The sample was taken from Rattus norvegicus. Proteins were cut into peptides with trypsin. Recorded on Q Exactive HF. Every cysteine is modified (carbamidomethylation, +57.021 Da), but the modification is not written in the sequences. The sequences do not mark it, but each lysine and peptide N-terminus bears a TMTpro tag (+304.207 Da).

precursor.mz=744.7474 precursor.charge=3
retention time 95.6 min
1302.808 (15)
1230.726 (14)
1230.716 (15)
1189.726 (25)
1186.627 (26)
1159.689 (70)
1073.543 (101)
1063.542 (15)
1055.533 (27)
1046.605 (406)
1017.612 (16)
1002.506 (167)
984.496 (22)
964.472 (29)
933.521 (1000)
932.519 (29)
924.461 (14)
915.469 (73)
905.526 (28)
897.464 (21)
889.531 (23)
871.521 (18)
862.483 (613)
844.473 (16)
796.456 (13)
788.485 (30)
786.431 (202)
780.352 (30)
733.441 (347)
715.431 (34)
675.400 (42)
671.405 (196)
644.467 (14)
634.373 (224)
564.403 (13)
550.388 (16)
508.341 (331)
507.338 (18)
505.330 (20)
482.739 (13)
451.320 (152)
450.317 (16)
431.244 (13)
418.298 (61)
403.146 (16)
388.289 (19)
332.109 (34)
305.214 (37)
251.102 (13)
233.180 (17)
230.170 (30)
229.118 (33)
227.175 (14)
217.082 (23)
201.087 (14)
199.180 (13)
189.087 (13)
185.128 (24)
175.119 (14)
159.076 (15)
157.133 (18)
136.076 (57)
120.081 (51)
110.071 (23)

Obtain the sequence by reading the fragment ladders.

From precursor m/z 744.7474 and charge 3+, the neutral mass comes to 2231.220 Da.

The y series is read from the C-terminus and starts from water plus a proton (19.018):
y1 451.320: +432.302 = K(+304.21)
y2 508.341: +57.021 = G
y3 671.405: +163.064 = Y
y4 786.431: +115.026 = D
y5 915.469: +129.038 = E
y6 1002.506: +87.037 = S
y7 1073.543: +71.037 = A
y8 1186.627: +113.084 = L/I
Remaining mass between the last y ion and MH+: 1045.60 = a gap that this step does not resolve

b series (read from the N-terminus; start 1.007, a proton):
b1 418.298: +417.291 = L/I with the terminal +304.21
b2 505.330: +87.032 = S
b3 634.373: +129.043 = E
b4 733.441: +99.068 = V
b5 862.483: +129.042 = E
b6 933.521: +71.038 = A
b7 1046.605: +113.084 = L/I
b8 1159.689: +113.084 = L/I
b9 1230.726: +71.037 = A

The peptide that matches is LSEVEALLASEDYGK, with a calculated mass of 2231.218 Da. Caveat: nothing in these steps tells L from I.

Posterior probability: 0.99
Interpreted peaks:
immonium Y	136.076
int(AL-28)	157.133
int(AS)	159.076
int(AL)	185.128
int(SE-28)	189.087
int(LL-28)	199.180
int(EA)	201.087
int(SE)	217.082
int(LL)	227.175
int(EV)	229.118
intact tag	305.214
int(SED)	332.109
int(ASED)	403.146
b1	418.298
y1	451.320
b2	505.330
y2	508.341
b3	634.373
y3	671.405
b4-18	715.431
b4	733.441
y4	786.431
b5-18	844.473
b5	862.483
y5-18	897.464
a6	905.526
y5	915.469
b6	933.521
y6-18	984.496
y6	1002.506
b7	1046.605
y7-18	1055.533
y7	1073.543
b8	1159.689
y8	1186.627
b9	1230.726